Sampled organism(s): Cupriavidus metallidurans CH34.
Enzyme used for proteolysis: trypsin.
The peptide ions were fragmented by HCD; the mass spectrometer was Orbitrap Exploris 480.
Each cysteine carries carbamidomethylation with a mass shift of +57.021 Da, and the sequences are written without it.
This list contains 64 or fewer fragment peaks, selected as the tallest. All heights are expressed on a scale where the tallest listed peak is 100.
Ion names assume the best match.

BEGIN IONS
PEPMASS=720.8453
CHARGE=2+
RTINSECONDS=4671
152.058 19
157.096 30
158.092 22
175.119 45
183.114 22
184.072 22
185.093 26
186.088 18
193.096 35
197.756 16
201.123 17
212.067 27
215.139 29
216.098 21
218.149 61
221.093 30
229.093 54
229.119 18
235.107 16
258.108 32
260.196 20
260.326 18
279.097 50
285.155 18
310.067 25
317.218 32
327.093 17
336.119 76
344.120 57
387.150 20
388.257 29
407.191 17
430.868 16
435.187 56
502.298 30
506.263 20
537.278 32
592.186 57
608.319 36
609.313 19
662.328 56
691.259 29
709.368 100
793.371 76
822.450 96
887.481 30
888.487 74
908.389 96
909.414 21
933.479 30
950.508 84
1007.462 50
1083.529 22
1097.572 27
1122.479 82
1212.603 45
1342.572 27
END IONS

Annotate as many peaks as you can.
m/z 175.119: y1
m/z 537.278: y5
m/z 608.319: y6
m/z 709.368: y7
m/z 822.450: y8
m/z 950.508: y9
m/z 1097.572: y10
m/z 1212.603: y11
m/z 229.093: b2
m/z 344.120: b3
m/z 158.092: y1-NH3
m/z 933.479: y9-NH3
m/z 212.067: b2-NH3
m/z 327.093: b3-NH3
m/z 216.098: internal GAS

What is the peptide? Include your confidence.
NNDFQLTAGASFR (prob. 0.99)

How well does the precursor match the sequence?
The calculated value is m/z 720.8469, and the resulting error is -2.3 ppm.

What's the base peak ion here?
At m/z 709.368: y7, corresponding to the last 7 residues (TAGASFR), charge 1+.